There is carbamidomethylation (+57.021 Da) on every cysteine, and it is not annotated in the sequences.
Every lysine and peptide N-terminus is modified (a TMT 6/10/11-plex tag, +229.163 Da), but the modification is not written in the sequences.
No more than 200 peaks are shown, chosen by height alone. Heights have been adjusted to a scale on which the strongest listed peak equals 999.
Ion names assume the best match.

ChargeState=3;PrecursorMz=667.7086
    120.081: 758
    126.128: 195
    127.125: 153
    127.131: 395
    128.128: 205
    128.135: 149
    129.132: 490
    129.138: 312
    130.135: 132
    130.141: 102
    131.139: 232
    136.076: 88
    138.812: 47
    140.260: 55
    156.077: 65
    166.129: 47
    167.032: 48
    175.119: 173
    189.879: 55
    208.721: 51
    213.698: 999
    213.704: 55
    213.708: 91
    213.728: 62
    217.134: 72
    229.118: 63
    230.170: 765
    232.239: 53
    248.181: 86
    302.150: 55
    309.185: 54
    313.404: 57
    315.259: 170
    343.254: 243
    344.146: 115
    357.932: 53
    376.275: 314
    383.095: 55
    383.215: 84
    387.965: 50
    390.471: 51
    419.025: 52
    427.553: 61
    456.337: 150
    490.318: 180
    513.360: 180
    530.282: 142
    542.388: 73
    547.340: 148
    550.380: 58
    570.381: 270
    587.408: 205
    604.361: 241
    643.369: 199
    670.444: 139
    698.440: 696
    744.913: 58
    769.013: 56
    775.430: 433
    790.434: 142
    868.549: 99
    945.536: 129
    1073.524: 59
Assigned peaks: 230.170 is intact tag; 120.081 is immonium F; 698.440 is b5; 129.132 is tag reporter; 127.131 is tag reporter; 129.138 is tag reporter; 570.381 is b4; 343.254 is b1; 131.139 is tag reporter; 128.128 is tag reporter; 643.369 is y5; 126.128 is tag reporter; 513.360 is b3; 175.119 is y1; 315.259 is a1; 127.125 is tag reporter; 456.337 is b2; 128.135 is tag reporter; 530.282 is y4; 790.434 is y6; 670.444 is a5; 130.135 is tag reporter; 344.146 is LDD internal; 130.141 is tag reporter; 868.549 is b7; 383.215 is y3; 542.388 is a4
Potential peptides:
1) LLGGQIGLDDFIFAHR, 99%
Modifications: only the fixed ones | Explained intensity: 61% | Cleavages seen: 11 of 15 | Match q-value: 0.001 | Observed mass: 2000.104 Da

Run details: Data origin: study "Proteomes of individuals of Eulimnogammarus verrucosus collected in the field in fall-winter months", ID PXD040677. Protein digestion was performed with trypsin. Mass spectrometer: Q Exactive HF. Charge deconvolution was applied to those fragments whose charge was readable.